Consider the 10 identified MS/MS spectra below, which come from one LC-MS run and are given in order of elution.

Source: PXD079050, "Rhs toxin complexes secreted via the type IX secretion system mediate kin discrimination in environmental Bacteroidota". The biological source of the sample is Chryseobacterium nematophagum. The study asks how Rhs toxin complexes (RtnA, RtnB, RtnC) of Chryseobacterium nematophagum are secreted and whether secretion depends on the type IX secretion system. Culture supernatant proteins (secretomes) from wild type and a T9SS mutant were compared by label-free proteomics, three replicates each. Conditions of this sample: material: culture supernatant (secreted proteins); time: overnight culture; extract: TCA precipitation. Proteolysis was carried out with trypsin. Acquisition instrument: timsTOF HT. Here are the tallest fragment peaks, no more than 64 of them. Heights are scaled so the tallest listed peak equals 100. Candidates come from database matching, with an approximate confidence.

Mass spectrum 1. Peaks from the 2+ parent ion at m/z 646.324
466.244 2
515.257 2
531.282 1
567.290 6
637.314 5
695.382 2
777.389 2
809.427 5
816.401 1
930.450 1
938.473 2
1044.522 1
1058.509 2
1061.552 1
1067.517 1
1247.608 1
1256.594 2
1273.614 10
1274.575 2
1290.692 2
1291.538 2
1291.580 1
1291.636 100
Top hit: TEAGRPGFNQSK
Conf.: 90%
Other possibilities: none in contention
Theoretical neutral mass: 1290.6317 Da; Species: Chryseobacterium nematophagum
Fragment assignments:
777.389 y7
1061.552 y10
531.282 y10 2+
515.257 b5
816.401 b8
930.450 b9
1058.509 b10
1044.522 y10-NH3
637.314 p-H2O 2+
1291.636 p

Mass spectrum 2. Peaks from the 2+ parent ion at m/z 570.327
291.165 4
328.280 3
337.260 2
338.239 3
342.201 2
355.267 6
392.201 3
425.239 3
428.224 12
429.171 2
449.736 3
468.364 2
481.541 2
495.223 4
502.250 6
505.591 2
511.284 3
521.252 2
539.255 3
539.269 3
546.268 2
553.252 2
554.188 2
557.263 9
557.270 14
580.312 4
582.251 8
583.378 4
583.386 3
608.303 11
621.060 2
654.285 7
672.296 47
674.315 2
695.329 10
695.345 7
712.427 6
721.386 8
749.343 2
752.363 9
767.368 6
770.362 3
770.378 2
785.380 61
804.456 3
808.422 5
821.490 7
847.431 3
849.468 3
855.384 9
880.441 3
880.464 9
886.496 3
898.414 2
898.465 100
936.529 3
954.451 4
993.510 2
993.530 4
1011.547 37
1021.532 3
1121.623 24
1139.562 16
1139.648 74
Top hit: KIIIDEHSGK
Conf.: 99%
Other possibilities: none in contention
Theoretical neutral mass: 1138.6346 Da; Species: Chryseobacterium nematophagum
Fragment assignments:
291.165 y3
428.224 y4
557.270 y5
672.296 y6
785.380 y7
898.465 y8
449.736 y8 2+
1011.547 y9
355.267 b3
583.378 b5
712.427 b6
849.468 b7
425.239 b7 2+
936.529 b8
993.530 b9
539.255 y5-H2O
654.285 y6-H2O
767.368 y7-H2O
880.441 y8-H2O
337.260 b3-H2O
338.239 b3-NH3
821.490 a7
1139.648 p
342.201 internal IID
495.223 internal IDEH

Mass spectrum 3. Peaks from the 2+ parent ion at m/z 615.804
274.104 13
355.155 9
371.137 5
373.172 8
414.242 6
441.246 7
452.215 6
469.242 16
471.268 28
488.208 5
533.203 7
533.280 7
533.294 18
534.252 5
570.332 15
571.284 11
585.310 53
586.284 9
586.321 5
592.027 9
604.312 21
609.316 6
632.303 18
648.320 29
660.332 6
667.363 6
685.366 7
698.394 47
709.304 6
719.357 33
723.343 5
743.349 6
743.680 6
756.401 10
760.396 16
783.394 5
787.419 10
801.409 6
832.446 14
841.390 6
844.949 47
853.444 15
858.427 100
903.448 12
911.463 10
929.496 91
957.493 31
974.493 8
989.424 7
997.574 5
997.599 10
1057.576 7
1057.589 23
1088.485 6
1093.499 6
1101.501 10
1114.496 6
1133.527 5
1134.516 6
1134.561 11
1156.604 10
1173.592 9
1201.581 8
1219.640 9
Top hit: SGEVC[Carbamidomethyl]LNGPAAR
Conf.: 99%
Other possibilities: none in contention
Theoretical neutral mass: 1229.5823 Da; Species: Chryseobacterium nematophagum
Fragment assignments:
414.242 y4
471.268 y5
585.310 y6
698.394 y7
858.427 y8
957.493 y9
274.104 b3
373.172 b4
533.203 b5

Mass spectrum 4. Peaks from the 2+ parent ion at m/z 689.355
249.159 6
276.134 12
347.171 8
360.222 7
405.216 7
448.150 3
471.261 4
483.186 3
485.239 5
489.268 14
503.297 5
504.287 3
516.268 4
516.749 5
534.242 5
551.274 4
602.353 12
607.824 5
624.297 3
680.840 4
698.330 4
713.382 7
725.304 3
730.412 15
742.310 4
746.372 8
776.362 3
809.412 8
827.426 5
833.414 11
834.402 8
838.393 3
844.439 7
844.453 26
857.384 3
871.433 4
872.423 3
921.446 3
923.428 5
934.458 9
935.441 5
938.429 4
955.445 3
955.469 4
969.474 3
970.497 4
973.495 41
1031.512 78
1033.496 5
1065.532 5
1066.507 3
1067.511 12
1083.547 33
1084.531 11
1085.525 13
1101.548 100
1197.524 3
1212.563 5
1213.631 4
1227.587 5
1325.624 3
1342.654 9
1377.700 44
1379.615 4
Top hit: YIQENQLENVK
Conf.: 99%
Other possibilities: none in contention
Theoretical neutral mass: 1376.6936 Da
Fragment assignments:
360.222 y3
489.268 y4
602.353 y5
730.412 y6
844.453 y7
973.495 y8
1101.548 y9
551.274 y9 2+
607.824 y10 2+
405.216 b3
776.362 b6
471.261 y4-H2O
713.382 y6-NH3
827.426 y7-NH3
1083.547 y9-H2O
1084.531 y9-NH3
871.433 b7-H2O
872.423 b7-NH3
249.159 a2
680.840 p-NH3 2+
1377.700 p
485.239 internal IQEN
1085.525 y9-NH3 M+1

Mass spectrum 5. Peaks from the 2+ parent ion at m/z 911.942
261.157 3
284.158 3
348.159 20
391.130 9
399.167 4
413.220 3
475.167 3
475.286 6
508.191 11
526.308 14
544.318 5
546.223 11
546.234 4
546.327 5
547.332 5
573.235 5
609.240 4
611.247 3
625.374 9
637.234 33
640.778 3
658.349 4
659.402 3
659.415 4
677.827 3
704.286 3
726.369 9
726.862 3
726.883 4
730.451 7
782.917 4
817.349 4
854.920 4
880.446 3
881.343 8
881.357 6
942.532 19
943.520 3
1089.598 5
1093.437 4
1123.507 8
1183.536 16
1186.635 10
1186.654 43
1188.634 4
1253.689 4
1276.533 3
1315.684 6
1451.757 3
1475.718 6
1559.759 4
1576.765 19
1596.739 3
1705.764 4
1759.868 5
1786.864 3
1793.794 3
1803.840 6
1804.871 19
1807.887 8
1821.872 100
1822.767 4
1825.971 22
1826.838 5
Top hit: M[Oxidation]VTC[Carbamidomethyl]EPFPDALATINK
Conf.: 99%
Other possibilities: none in contention
Theoretical neutral mass: 1821.8641 Da
Fragment assignments:
261.157 y2
475.286 y4
546.327 y5
659.415 y6
730.451 y7
942.532 y9
1089.598 y10
1186.654 y11
1315.684 y12
658.349 y12 2+
1475.718 y13
1576.765 y14
348.159 b3
508.191 b4
637.234 b5
881.357 b7
1093.437 b9
1559.759 y14-NH3
573.235 b5-CH4SO
609.240 a5
391.130 internal TC[Carbamidomethyl]E

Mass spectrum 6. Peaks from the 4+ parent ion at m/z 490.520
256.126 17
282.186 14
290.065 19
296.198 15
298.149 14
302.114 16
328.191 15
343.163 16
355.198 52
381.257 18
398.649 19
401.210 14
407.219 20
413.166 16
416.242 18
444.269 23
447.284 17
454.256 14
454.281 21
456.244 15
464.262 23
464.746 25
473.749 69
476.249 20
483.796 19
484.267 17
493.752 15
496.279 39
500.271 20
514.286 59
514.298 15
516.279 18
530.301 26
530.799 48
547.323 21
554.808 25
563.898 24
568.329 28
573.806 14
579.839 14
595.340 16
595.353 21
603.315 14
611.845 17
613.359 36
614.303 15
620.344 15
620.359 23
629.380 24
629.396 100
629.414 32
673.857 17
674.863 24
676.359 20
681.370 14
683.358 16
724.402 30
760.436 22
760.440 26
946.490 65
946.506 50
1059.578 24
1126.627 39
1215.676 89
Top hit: IATLDVMGVLDAMPEKKK
Conf.: 99%
Other possibilities: none in contention
Theoretical neutral mass: 1958.0581 Da; Species: Chryseobacterium nematophagum
Fragment assignments:
629.396 y5
760.440 y6
416.242 y7 2+
946.506 y8
473.749 y8 2+
1059.578 y9
530.301 y9 2+
579.839 y10 2+
1215.676 y11
673.857 y12 2+
514.286 b5
613.359 b6
464.746 y8-H2O 2+
381.257 b4-H2O
496.279 b5-H2O
595.340 b6-H2O
355.198 internal PEK

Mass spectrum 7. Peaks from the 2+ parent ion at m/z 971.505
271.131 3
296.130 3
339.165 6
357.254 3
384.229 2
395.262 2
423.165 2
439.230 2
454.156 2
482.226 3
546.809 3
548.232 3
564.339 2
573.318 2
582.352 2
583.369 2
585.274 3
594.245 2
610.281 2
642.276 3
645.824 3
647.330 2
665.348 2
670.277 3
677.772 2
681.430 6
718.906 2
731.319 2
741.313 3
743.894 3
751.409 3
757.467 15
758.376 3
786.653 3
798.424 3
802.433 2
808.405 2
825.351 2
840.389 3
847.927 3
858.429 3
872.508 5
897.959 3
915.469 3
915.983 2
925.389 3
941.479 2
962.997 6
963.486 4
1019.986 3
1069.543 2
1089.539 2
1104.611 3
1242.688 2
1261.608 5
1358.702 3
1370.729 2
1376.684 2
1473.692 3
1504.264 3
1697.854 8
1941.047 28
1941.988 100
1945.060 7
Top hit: FTEEYAVMVDPFRPLK
Conf.: 90%
Other possibilities: none in contention
Theoretical neutral mass: 1940.9706 Da
Fragment assignments:
357.254 y3
757.467 y6
872.508 y7
897.959 y15 2+
670.277 b5
741.313 b6
840.389 b7
962.997 p-NH3 2+
1941.988 p

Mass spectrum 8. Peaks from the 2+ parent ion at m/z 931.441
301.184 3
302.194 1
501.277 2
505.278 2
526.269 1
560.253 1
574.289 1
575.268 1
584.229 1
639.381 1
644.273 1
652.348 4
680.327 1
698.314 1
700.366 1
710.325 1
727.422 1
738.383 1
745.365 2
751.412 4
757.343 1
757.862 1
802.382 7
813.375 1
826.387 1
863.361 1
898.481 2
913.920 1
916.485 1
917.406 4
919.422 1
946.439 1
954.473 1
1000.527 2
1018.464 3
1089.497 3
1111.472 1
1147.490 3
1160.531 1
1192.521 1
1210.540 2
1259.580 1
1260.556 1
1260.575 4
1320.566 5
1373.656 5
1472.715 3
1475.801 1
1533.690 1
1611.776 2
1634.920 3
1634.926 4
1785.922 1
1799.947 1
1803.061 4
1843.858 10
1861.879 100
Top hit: DKNENDFTFVFGFPGK
Conf.: 90%
Other possibilities: none in contention
Theoretical neutral mass: 1860.8683 Da
Fragment assignments:
301.184 y3
505.278 y5
652.348 y6
751.412 y7
898.481 y8
863.361 b7
1111.472 b9
1210.540 b10
584.229 b5-NH3
1192.521 b10-H2O
1861.879 p
Likely co-fragmented peptide: NMVTGAAQMDGAILVC[Carbamidomethyl]AATDGPM[Oxidation]PQTR (3+), giving y4 501.277, y6 745.365, y9 1018.464, y10 1089.497, b12 1147.490, b13 1260.575, y12 1320.566, b14 1373.656

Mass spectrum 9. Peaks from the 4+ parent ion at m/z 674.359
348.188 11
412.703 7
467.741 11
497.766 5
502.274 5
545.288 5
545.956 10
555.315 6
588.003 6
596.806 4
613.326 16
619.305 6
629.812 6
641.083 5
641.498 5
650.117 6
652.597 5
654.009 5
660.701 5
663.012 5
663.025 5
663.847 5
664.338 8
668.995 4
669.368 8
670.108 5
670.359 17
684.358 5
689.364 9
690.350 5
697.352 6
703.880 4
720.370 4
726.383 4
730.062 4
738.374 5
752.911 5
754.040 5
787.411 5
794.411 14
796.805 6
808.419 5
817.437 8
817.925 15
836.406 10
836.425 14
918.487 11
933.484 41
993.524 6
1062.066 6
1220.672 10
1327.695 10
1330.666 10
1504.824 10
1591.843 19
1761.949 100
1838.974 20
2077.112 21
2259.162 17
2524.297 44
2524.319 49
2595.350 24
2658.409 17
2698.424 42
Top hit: VAHKHHFHILFHEKPFAGVNGSGK
Conf.: 99%
Other possibilities: none in contention
Theoretical neutral mass: 2693.4091 Da
Fragment assignments:
348.188 y4
689.364 y8
836.425 y9
933.484 y10
1327.695 y13
664.338 y13 2+
794.411 y15 2+
613.326 y17 3+
2259.162 y20
2524.319 y22
2595.350 y23
497.766 b8 2+
1220.672 b10
1504.824 b12
752.911 b12 2+
502.274 b12 3+
817.437 b13 2+
545.288 b13 3+
1761.949 b14
669.368 b16 3+
2077.112 b17
555.315 b5-H2O
808.419 b13-H2O 2+
670.108 p-NH3 4+

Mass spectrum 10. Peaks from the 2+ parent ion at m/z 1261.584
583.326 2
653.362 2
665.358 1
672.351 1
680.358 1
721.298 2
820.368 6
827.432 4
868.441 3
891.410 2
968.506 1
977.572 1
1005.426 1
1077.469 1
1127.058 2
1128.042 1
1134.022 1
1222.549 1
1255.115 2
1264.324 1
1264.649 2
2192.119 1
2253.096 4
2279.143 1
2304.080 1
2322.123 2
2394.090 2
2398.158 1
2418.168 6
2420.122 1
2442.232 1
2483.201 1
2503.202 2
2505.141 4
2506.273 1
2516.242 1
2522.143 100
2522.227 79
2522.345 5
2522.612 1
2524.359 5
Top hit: GAGAMGEFVADADFSEVTSADFLSK
Conf.: 90%
Other possibilities: none in contention
Theoretical neutral mass: 2521.1319 Da
Fragment assignments:
680.358 y6
868.441 y8
2394.090 y23
721.298 b8
820.368 b9
891.410 b10
1077.469 b12
2522.143 p